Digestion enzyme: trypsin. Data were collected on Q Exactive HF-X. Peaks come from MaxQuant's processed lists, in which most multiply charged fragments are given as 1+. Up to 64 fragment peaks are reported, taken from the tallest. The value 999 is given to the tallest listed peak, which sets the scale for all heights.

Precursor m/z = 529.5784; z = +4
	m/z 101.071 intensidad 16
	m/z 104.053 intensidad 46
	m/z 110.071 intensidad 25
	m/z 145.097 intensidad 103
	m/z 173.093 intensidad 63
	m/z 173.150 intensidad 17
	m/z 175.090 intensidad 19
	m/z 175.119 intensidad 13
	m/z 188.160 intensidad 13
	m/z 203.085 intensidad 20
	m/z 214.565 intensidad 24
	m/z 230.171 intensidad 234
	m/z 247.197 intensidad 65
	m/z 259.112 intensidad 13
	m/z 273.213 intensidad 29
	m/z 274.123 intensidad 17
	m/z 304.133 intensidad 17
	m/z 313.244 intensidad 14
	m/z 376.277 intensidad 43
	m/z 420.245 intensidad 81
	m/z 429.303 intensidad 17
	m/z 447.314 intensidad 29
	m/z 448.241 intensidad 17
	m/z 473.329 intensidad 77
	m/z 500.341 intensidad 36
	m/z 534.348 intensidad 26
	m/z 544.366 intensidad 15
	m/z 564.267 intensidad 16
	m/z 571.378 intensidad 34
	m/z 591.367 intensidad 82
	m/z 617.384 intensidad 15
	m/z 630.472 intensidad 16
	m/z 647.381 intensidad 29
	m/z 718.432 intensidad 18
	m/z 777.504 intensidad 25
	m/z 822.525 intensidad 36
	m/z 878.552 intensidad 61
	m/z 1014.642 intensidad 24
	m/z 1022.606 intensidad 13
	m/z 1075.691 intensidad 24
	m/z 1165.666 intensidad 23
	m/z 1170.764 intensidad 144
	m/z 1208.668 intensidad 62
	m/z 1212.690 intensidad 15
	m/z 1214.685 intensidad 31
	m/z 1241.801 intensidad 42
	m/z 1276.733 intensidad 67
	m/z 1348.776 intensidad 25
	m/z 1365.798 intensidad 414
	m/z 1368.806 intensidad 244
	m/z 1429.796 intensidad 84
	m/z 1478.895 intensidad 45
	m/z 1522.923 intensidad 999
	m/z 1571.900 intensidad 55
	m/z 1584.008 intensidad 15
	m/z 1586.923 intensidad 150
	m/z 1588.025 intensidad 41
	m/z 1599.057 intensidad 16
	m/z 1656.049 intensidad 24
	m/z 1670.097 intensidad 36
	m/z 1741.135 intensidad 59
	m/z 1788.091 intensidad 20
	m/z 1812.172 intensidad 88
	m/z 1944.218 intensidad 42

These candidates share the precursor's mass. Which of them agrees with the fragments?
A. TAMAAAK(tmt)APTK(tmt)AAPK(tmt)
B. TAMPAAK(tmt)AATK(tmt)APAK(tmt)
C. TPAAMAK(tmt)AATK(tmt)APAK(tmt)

TAMAAAK(tmt)APTK(tmt)AAPK(tmt), option A. Totals of matched b and y ions: 11 for A, 6 for B and 3 for C.

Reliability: very strong, 99%
Ions assigned: 104.05: immonium M, 145.10: a2, 173.09: b2, 230.17: tag ion, 304.13: b3, 376.28: y1, 473.33: y2, 544.37: y3, 1170.76: y7, 1241.80: y8, 1599.06: y9, 1670.10: y10, 1741.14: y11, 1812.17: y12